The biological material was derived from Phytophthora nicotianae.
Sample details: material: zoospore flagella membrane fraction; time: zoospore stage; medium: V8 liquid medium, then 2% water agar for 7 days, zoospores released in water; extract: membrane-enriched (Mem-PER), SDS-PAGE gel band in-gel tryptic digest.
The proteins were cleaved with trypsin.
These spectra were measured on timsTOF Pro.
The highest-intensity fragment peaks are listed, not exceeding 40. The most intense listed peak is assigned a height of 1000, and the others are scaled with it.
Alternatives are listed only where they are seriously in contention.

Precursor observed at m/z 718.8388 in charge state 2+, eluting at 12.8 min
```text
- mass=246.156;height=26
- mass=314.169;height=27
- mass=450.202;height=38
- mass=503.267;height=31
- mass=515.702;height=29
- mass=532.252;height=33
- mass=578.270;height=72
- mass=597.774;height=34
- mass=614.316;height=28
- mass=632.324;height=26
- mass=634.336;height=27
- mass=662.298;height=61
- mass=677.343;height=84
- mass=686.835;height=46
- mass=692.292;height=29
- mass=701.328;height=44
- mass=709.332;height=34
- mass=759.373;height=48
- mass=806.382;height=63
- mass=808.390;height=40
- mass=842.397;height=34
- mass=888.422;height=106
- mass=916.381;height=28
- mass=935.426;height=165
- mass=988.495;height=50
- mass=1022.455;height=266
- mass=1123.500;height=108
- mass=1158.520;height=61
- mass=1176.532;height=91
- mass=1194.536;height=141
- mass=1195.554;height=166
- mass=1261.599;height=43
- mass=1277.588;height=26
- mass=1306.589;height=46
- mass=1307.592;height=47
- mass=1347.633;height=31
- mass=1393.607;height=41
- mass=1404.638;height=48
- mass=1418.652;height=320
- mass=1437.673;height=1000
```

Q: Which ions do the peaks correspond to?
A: [(246.156, "y2"), (314.169, "b3"), (578.270, "y5"), (597.774, "y11 2+"), (662.298, "y12 2+"), (677.343, "y6"), (686.835, "precursor-CH4SO 2+"), (806.382, "y7"), (935.426, "y8"), (1022.455, "y9"), (1123.500, "y10"), (1176.532, "y11-H2O"), (1194.536, "y11")]

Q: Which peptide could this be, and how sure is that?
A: LEATSEEVM[Oxidation]NAAR
Confidence in the match: very high
Alternative assignments: -

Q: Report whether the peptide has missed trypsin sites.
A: None.

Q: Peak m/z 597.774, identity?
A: The peak at m/z 597.774 comes from y11 2+, that is, the last 11 residues (ATSEEVMNAAR), charge 2+.

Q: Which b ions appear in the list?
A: b3.